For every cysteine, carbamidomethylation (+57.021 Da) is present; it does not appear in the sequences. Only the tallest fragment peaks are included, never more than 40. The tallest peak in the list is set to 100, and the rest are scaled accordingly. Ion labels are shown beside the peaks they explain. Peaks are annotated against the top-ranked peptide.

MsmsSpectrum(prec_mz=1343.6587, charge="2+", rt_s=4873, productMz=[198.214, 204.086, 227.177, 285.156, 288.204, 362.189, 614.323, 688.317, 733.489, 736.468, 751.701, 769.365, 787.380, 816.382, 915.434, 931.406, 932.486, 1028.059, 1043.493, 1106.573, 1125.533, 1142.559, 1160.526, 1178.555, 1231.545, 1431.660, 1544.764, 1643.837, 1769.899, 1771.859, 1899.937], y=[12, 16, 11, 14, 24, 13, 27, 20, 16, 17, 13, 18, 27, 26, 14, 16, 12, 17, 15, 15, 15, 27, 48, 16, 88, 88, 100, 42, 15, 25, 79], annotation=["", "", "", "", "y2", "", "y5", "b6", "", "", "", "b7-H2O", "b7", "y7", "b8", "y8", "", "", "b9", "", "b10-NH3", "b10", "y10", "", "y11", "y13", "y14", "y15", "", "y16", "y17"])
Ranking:
* SETQELVQQVLSLATQDSDNPDLR - firm, 99%
Calculated monoisotopic mass: 2685.3093 Da
Precursor mass error: -2.4 ppm
Matched intensity: 79%
Bonds covered: 12 of 23
Protein: AP-2 complex subunit beta (AP2B1, P63010)
Location: 497-520
Observed mass: 2685.303 Da

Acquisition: Origin (species): Homo sapiens. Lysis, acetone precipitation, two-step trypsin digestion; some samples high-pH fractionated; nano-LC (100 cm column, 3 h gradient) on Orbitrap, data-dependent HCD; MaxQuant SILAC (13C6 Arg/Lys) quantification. Sample conditions: strain: HCA2-hTert; material: primary fibroblasts; genotype: ATG7 knockout; treatment: heavy SILAC labeling (13C6 Arg, 13C6 Lys); time: 4 days of labeling; medium: SILAC MEM with 15% dialyzed FBS; setting: confluent quiescent culture. Method used for fragmentation: HCD.